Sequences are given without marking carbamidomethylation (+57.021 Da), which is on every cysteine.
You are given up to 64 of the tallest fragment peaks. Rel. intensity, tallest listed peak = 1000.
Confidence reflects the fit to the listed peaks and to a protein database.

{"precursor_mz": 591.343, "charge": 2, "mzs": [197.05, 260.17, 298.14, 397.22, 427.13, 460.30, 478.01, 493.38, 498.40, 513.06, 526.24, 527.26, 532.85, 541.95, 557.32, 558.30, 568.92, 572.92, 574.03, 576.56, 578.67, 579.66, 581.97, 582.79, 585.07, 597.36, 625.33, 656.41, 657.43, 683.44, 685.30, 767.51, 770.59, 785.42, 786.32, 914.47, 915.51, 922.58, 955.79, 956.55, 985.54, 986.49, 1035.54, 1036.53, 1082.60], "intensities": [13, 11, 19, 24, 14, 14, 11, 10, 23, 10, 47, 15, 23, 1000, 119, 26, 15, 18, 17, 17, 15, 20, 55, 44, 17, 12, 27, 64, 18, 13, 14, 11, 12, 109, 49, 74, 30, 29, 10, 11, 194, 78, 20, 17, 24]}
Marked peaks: 260.17 y2, 397.22 b4, 460.30 y4, 526.24 b5, 527.26 b5 iso1, 532.85 y10-H2O++, 541.95 y10++, 557.32 y5, 558.30 y5 iso1, 625.33 b6, 656.41 y6, 657.43 y6 iso1, 785.42 y7, 786.32 y7 iso1, 914.47 y8, 915.51 y8 iso1, 922.58 b9, 985.54 y9, 986.49 y9 iso1, 1035.54 b10, 1036.53 b10 iso1, 1082.60 y10
Leading candidate: VPAEEVPSLLK
Match probability: 0.99
Modified residues: none
Calculated monoisotopic mass: 1180.6703 Da
Share of listed intensity explained: 83%
Bond coverage: 9 of 10
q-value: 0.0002
Taxon: Ceratopteris richardii
Stretches of unproven order: S8-L9

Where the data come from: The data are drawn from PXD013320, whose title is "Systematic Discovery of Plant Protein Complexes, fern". Taxonomy: Ceratopteris richardii. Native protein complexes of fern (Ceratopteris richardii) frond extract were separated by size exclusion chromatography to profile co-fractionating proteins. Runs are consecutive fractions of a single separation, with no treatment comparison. Recorded for this sample: run type: fraction series; material: frond extract; extract: native extract, size exclusion chromatography. The enzyme used for digestion was trypsin. Acquired on Orbitrap Fusion. Fragment masses are of low resolution, good to about 0.5 m/z.